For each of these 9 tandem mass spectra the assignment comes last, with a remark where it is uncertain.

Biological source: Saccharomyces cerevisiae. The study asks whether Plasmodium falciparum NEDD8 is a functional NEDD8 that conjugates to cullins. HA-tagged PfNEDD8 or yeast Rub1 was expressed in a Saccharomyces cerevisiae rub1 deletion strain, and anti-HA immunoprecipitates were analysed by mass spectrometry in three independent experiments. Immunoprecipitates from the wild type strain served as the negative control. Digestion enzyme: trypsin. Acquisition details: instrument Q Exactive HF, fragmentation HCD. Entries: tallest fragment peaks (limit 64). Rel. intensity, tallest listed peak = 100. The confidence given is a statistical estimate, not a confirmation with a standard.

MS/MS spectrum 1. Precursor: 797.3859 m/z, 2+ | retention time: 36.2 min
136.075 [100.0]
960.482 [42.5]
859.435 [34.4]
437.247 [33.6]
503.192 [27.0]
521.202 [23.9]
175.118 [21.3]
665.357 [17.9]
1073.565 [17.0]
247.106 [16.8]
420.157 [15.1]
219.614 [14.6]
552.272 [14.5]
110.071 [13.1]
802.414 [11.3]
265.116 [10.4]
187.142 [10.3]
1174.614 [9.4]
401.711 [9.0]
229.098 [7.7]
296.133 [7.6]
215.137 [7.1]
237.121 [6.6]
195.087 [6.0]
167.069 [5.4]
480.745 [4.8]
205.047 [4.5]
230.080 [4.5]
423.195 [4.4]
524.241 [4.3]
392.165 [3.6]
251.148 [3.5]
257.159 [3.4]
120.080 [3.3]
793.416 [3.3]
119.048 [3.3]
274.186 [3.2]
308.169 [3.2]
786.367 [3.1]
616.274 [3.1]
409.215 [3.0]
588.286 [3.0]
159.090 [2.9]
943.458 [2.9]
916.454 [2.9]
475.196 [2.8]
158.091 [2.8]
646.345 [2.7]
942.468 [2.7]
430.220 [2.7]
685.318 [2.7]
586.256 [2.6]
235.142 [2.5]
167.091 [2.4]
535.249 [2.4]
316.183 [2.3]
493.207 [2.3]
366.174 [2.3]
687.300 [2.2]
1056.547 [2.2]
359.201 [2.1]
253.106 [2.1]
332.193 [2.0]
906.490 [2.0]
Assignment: C(pyrocam)LYTLTGHLDYVR (confidence 0.70)
Measured neutral mass: 1592.757 Da
Marked peaks: 175.12 is y1 | 274.19 is y2 | 437.25 is y3 | 552.27 is y4 | 665.36 is y5 | 802.41 is y6 | 401.71 is y6++ | 859.44 is y7 | 430.22 is y7++ | 960.48 is y8 | 480.75 is y8++ | 1073.57 is y9 | 1174.61 is y10 | 420.16 is b3 | 521.20 is b4 | 158.09 is y1-NH3 | 257.16 is y2-NH3 | 535.25 is y4-NH3 | 942.47 is y8-H2O | 943.46 is y8-NH3 | 1056.55 is y9-NH3 | 503.19 is b4-H2O | 616.27 is b5-H2O | 229.10 is a2 | 392.17 is a3 | 493.21 is a4 | 167.09 is int(GH-CO) | 187.14 is int(TL-CO) | 195.09 is int(GH) | 215.14 is int(TL) | 237.12 is int(YT-CO) | 247.11 is int(YT-H2O) | 251.15 is int(HL) | 265.12 is int(YT) | 296.13 is int(TGH) | 308.17 is int(GHL) | 316.18 is int(TLT) | 366.17 is int(HLD) | 409.22 is int(LTGH) | 423.20 is int(GHLD) | 110.07 is H immonium | 136.08 is Y immonium

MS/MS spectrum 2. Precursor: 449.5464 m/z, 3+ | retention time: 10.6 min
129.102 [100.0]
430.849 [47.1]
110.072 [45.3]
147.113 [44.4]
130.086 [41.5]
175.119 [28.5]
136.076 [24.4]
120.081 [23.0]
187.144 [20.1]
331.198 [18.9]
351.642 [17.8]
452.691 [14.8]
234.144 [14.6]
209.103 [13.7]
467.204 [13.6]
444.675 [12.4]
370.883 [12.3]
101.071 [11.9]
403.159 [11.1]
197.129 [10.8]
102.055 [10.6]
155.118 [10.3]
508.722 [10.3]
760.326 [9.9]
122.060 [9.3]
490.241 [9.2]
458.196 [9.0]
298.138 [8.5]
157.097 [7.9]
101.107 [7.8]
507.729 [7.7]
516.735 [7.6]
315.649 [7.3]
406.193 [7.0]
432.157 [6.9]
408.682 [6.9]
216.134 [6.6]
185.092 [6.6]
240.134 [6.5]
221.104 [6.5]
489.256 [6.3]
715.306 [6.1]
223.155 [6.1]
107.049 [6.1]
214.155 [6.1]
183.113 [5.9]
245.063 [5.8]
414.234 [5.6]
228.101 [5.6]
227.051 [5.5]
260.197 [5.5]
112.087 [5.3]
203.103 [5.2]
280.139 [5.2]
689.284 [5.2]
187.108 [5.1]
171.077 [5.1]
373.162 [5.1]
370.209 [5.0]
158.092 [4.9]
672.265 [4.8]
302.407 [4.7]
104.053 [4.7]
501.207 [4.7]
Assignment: KADVPPPSADPSK + a calcium ion in place of two protons (+37.947 Da) (site open) (confidence 0.40)
Measured neutral mass: 1345.617 Da
Marked peaks: 147.11 is y1 | 234.14 is y2 | 331.20 is y3 | 467.20 is y9++ | 516.74 is y10++ | 414.23 is b4 | 508.72 is b10++ | 129.10 is y1-H2O | 130.09 is y1-NH3 | 216.13 is y2-H2O | 157.10 is y3-H2O++ | 458.20 is y9-H2O++ | 507.73 is y10-H2O++ | 183.11 is b2-NH3 | 298.14 is b3-NH3 | 101.11 is a1

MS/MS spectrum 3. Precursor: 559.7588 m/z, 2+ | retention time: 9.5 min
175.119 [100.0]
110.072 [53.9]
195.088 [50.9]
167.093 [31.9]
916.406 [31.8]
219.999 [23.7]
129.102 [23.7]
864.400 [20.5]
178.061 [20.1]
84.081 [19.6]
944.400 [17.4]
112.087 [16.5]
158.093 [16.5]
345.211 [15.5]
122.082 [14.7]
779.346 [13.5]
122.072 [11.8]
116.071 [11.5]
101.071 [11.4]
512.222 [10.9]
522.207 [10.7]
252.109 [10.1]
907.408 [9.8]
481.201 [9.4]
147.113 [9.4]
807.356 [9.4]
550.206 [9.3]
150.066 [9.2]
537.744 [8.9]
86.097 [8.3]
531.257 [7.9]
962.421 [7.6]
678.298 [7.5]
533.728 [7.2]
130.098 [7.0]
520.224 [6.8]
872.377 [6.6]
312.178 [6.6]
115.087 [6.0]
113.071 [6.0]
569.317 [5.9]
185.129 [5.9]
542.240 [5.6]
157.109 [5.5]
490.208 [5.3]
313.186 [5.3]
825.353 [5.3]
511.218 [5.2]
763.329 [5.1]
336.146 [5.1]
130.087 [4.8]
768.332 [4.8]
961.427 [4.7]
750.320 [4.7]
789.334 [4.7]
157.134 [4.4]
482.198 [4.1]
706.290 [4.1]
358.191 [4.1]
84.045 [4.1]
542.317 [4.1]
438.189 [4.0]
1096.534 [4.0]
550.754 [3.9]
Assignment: GHGFEGVTHR and a sodium ion in place of a proton (+21.982 Da), position not fixed by the fragments (confidence 0.90)
Protein match: Large ribosomal subunit protein uL3 (RPL3, P14126); Species: Saccharomyces cerevisiae; Measured neutral mass: 1117.503 Da
Marked peaks: 175.12 is y1 | 312.18 is y2 | 569.32 is y5 | 195.09 is b2 | 252.11 is b3 | 550.21 is b5 | 706.29 is b7 | 944.40 is b9 | 157.11 is y1-H2O | 158.09 is y1-NH3 | 907.41 is y8-NH3 | 789.33 is b8-H2O | 167.09 is a2 | 522.21 is a5 | 678.30 is a7 | 916.41 is a9 | 550.75 is precursor-H2O++ | 110.07 is H immonium | 112.09 is R-NH3 immonium

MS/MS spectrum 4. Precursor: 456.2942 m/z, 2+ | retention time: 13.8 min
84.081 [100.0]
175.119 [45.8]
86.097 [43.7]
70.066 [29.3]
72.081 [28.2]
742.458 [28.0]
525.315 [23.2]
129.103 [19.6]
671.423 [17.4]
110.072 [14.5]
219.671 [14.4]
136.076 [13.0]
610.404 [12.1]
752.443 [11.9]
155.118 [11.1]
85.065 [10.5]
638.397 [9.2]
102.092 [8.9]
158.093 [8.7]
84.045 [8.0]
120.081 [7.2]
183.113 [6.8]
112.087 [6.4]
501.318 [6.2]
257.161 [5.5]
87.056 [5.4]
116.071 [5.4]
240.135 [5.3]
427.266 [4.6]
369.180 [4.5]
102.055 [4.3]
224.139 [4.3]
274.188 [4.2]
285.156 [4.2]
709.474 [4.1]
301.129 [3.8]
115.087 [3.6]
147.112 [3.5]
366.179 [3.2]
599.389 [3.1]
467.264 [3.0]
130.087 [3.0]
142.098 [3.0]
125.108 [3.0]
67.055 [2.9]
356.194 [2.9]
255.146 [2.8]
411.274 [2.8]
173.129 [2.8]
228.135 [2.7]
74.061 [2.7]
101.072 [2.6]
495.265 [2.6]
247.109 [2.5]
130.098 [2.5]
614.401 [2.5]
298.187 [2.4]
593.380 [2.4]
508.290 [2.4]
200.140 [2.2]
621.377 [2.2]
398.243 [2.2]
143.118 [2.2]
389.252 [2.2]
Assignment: (fo)-LRNILVR (confidence 0.80)
Measured neutral mass: 910.574 Da
Marked peaks: 175.12 is y1 | 274.19 is y2 | 614.40 is y5 | 298.19 is b2 | 525.32 is b4 | 638.40 is b5 | 158.09 is y1-NH3 | 257.16 is y2-NH3 | 508.29 is b4-NH3 | 621.38 is b5-NH3 | 610.40 is a5 | 72.08 is V immonium | 86.10 is L/I immonium | 87.06 is N immonium | 112.09 is R-NH3 immonium

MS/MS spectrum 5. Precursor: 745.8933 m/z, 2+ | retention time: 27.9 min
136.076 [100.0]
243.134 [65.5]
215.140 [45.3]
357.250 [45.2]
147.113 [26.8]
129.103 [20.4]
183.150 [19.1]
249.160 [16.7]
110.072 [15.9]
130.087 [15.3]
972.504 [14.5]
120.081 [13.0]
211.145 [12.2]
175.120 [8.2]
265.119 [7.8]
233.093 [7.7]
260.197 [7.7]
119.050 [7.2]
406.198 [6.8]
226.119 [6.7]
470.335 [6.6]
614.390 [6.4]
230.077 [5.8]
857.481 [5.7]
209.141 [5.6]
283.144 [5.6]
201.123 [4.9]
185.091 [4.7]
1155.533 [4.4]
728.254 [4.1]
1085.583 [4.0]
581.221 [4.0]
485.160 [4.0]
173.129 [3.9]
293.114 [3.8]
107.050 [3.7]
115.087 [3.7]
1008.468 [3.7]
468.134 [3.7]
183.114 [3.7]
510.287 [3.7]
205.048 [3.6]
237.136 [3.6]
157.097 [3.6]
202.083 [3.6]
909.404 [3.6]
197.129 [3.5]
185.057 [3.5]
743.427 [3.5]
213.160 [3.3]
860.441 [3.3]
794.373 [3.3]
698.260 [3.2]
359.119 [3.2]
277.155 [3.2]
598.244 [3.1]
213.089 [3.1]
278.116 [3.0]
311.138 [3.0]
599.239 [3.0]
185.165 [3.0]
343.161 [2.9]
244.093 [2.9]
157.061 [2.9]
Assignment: IEYLN(deam)NEGSLPIK (confidence 0.95)
Monoisotopic mass: 1489.7664 Da; Protein match: Pentafunctional AROM polypeptide (ARO1, P08566); Species: Saccharomyces cerevisiae; Measured neutral mass: 1489.772 Da
Marked peaks: 147.11 is y1 | 260.20 is y2 | 357.25 is y3 | 470.34 is y4 | 614.39 is y6 | 743.43 is y7 | 857.48 is y8 | 972.50 is y9 | 1085.58 is y10 | 243.13 is b2 | 406.20 is b3 | 129.10 is y1-H2O | 130.09 is y1-NH3 | 215.14 is a2 | 173.13 is int(SL-CO) | 183.11 is int(SL-H2O) | 183.15 is int(LP-CO) | 201.12 is int(SL) | 202.08 is int(N(deam)N-CO) | 211.15 is int(LP) | 230.08 is int(N(deam)N) | 244.09 is int(NE) | 249.16 is int(YL-CO) | 265.12 is int(EY-CO) | 277.16 is int(YL) | 293.11 is int(EY) | 343.16 is int(LN(deam)N) | 359.12 is int(N(deam)NE) | 136.08 is Y immonium

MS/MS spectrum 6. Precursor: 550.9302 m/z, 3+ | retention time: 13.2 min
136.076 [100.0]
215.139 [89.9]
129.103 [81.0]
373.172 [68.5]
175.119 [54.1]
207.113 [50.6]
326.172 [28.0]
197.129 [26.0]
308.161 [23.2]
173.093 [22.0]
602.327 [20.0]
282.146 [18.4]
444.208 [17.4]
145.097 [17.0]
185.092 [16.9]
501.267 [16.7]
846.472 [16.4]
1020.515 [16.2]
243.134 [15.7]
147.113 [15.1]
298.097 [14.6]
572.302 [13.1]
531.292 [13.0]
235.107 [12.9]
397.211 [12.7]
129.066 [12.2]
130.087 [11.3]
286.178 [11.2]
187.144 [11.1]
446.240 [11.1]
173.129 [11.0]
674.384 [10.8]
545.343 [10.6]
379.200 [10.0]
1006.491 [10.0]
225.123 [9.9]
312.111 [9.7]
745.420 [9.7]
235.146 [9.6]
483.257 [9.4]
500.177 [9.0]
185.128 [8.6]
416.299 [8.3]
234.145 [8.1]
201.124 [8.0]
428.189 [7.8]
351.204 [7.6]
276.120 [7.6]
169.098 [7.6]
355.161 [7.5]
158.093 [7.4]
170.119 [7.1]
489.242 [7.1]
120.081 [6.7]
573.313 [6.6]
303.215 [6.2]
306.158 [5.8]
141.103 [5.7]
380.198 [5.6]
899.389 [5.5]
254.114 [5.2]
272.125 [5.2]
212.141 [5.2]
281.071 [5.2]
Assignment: AYVC(cam)HC(pam)TAEEIKR (confidence 0.90)
Monoisotopic mass: 1649.7654 Da; Protein match: Glutamine--tRNA ligase (GLN4, P13188); Species: Saccharomyces cerevisiae; Measured neutral mass: 1649.769 Da
Marked peaks: 175.12 is y1 | 303.22 is y2 | 416.30 is y3 | 545.34 is y4 | 674.38 is y5 | 745.42 is y6 | 846.47 is y7 | 1020.52 is y8 | 235.11 is b2 | 158.09 is y1-NH3 | 207.11 is a2 | 136.08 is Y immonium

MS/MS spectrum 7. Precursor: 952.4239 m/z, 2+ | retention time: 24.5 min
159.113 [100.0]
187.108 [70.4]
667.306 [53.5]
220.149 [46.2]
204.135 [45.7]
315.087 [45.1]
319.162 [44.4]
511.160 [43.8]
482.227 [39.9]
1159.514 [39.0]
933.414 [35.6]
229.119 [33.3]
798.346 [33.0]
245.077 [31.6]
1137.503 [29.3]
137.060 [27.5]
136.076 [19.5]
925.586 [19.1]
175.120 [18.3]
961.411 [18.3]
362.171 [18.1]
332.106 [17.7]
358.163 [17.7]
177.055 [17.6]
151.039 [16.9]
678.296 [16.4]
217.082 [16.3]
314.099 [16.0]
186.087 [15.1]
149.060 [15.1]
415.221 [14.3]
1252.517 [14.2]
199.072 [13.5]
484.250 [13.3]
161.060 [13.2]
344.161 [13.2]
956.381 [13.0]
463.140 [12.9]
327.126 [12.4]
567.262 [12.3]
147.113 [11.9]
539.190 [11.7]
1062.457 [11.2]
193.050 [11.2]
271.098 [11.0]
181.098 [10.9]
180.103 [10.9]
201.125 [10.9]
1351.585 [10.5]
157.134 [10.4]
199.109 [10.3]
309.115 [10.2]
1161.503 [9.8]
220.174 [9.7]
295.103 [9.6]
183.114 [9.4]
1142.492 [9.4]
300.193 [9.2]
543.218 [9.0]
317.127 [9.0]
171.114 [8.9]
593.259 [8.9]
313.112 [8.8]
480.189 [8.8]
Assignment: SVIDESNPTYMGQYN(deam)GK (confidence 0.99)
Monoisotopic mass: 1902.8306 Da; Protein match: Transaminated amino acid decarboxylase (ARO10, Q06408); Species: Saccharomyces cerevisiae; Measured neutral mass: 1902.833 Da
Marked peaks: 147.11 is y1 | 204.14 is y2 | 319.16 is y3 | 482.23 is y4 | 667.31 is y6 | 798.35 is y7 | 961.41 is y8 | 1062.46 is y9 | 1159.51 is y10 | 187.11 is b2 | 300.19 is b3 | 415.22 is b4 | 593.26 is y5-NH3 | 1142.49 is y10-NH3 | 159.11 is a2 | 317.13 is int(MGQ) | 344.16 is int(PTY-H2O) | 358.16 is int(IDE) | 362.17 is int(PTY) | 480.19 is int(YMGQ) | 678.30 is int(PTYMGQ) | 136.08 is Y immonium

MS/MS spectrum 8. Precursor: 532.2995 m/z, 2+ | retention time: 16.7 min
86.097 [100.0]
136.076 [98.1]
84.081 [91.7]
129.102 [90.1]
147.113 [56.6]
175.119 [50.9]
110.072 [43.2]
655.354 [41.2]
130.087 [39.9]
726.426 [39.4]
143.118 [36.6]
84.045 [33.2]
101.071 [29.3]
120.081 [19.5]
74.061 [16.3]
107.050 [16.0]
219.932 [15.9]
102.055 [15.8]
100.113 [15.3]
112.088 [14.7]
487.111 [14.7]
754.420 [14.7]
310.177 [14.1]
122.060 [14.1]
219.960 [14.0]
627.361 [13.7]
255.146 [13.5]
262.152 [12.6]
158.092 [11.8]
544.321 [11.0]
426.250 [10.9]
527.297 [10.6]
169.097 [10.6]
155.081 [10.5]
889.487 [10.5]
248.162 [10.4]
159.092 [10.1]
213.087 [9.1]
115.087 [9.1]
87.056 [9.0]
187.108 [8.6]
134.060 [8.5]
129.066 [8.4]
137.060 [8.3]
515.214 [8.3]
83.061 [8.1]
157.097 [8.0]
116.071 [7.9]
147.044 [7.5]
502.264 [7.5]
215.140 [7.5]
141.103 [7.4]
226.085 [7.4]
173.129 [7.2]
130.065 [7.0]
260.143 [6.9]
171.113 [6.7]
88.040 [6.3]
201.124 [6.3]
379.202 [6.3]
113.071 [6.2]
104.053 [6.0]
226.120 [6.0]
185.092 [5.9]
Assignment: (fo)-RLQTQVYK (confidence 0.60); alternatively RLQT(fo)QVYK (confidence 0.10)
These differ only in where the modification sits.
Measured neutral mass: 1062.584 Da
Marked peaks for the first candidate: 147.11 is y1 | 310.18 is y2 | 426.25 is b3 | 527.30 is b4 | 655.35 is b5 | 754.42 is b6 | 129.10 is y1-H2O | 130.09 is y1-NH3 | 255.15 is b4-H2O++ | 627.36 is a5 | 726.43 is a6 | 74.06 is T immonium | 84.05 is Q-NH3 immonium | 84.08 is K-NH3 immonium | 86.10 is L/I immonium | 101.07 is Q immonium | 112.09 is R-NH3 immonium | 136.08 is Y immonium

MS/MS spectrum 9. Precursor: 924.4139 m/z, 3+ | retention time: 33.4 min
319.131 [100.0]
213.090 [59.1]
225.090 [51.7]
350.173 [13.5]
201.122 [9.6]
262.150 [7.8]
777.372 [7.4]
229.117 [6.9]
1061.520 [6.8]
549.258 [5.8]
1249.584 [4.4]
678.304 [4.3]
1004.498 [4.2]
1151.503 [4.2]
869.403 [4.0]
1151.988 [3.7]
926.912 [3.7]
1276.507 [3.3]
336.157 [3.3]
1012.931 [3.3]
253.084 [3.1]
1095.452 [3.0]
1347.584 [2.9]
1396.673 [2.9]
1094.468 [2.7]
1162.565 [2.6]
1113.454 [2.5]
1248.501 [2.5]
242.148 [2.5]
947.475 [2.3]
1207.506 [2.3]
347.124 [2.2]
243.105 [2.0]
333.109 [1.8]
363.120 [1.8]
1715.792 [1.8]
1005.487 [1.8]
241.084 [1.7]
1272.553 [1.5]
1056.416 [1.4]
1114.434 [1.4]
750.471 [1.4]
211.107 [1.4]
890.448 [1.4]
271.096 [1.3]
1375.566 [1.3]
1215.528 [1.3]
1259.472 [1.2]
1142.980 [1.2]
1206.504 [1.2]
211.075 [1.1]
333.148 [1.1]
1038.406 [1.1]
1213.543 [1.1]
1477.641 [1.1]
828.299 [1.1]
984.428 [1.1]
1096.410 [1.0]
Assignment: EVIQNYGDDGYVFSTGGGIVESAESR, carrying a sodium ion in place of a proton (+21.982 Da) at an undetermined site (confidence 0.90)
Protein match: Pentafunctional AROM polypeptide (ARO1, P08566); Species: Saccharomyces cerevisiae; Measured neutral mass: 2770.220 Da
Marked peaks: 262.15 is y2 | 549.26 is y5 | 678.30 is y6 | 777.37 is y7 | 890.45 is y8 | 947.48 is y9 | 1004.50 is y10 | 1061.52 is y11 | 1162.57 is y12 | 1249.58 is y13 | 1396.67 is y14 | 1715.79 is y17 | 926.91 is y18++ | 984.43 is y19++ | 1012.93 is y20++ | 1094.47 is y21++ | 1151.50 is y22++ | 1215.53 is y23++ | 229.12 is b2 | 1056.42 is b9 | 1113.45 is b10 | 1276.51 is b11 | 1375.57 is b12 | 1142.98 is y22-NH3++ | 1206.50 is y23-H2O++ | 211.11 is b2-H2O | 1038.41 is b9-H2O | 1095.45 is b10-H2O | 1096.41 is b10-NH3 | 1259.47 is b11-NH3 | 201.12 is a2 | 1248.50 is a11 | 1347.58 is a12